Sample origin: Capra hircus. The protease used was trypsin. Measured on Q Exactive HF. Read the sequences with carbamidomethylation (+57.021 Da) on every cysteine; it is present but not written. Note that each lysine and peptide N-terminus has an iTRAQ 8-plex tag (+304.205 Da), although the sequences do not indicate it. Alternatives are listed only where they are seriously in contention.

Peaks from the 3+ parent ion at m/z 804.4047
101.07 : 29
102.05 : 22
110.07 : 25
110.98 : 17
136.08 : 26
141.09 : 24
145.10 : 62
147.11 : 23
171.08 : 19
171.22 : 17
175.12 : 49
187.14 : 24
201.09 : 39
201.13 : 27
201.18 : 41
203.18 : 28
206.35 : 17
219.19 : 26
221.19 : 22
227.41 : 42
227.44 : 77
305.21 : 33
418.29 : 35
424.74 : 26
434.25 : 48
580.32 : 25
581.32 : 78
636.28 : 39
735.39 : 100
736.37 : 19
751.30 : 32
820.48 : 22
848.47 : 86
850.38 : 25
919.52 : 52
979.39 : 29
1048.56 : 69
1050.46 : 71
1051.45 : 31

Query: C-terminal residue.
That is arginine (R).

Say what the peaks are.
y1+ +R: 175.12
y5+: 636.28
y6+ +D: 751.30
y7+ +V: 850.38
y9+ +AE: 1050.46
b1+ +E: 434.25
b2+ +F: 581.32
b4+ +PG: 735.39
b5+ +L: 848.47
b6+ +A: 919.52
b7+ +E: 1048.56
int. AE: 201.09
Imm-E: 102.05

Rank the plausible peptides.
EFPGLAEVTIAEVDCTAER [99%]

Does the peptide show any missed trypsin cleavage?
None present.